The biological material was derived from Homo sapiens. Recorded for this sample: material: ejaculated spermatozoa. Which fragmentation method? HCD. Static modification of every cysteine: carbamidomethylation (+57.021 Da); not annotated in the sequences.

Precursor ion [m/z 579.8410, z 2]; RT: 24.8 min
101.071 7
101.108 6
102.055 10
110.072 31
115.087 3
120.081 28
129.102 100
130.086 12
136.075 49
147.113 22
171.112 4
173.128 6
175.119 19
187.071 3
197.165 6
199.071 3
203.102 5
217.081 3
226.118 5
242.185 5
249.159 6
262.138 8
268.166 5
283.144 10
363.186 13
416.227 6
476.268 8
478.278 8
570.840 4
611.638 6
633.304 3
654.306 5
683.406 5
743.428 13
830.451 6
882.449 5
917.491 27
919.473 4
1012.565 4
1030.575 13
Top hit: KLSSPAVITDK, probability 99%
PTMs: none
Calculated mass: 1157.6656 Da
Mass error: +1.6 ppm
Backbone bonds with an ion: 7 of 10
Taxon: Homo sapiens
Neutral mass: 1157.667 Da
Residues the ladder does not order: P5-V7
Fragment assignments:
m/z 101.108: a1
m/z 129.102: y1-H2O
m/z 130.086: y1-NH3
m/z 147.113: y1
m/z 242.185: b2
m/z 262.138: y2
m/z 268.166: internal PAV
m/z 363.186: y3
m/z 476.268: y4
m/z 683.406: b7
m/z 743.428: y7
m/z 917.491: y9
m/z 1012.565: b10
m/z 1030.575: y10